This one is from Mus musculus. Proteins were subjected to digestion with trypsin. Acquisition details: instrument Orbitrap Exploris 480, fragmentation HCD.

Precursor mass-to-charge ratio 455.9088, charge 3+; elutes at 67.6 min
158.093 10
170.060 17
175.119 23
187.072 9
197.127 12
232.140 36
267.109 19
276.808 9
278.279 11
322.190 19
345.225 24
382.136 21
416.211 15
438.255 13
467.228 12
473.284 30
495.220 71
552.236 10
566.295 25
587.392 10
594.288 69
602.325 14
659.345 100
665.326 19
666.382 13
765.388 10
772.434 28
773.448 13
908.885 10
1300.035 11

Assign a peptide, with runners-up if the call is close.
HEDLVLGEQIGR
Probability correct: 0.99
Close rivals: n/a

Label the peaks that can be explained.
{"y1-NH3": 158.093, "y1": 175.119, "internal-GE": 187.072, "y2": 232.140, "b2": 267.109, "y3": 345.225, "b3": 382.136, "a4": 467.228, "y4": 473.284, "b4": 495.220, "a5": 566.295, "b5": 594.288, "y5": 602.325, "y6": 659.345, "y7": 772.434}

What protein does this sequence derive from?
Tyrosine-protein kinase Fes/Fps (Fes, P16879), residues 558 to 569.

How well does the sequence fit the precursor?
The theoretical m/z is 455.9089, which gives an error of -0.2 ppm.

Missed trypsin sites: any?
It has none.

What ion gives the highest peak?
The peak at m/z 659.345 is assigned to y6, which represents the last 6 residues (GEQIGR), charge 1+.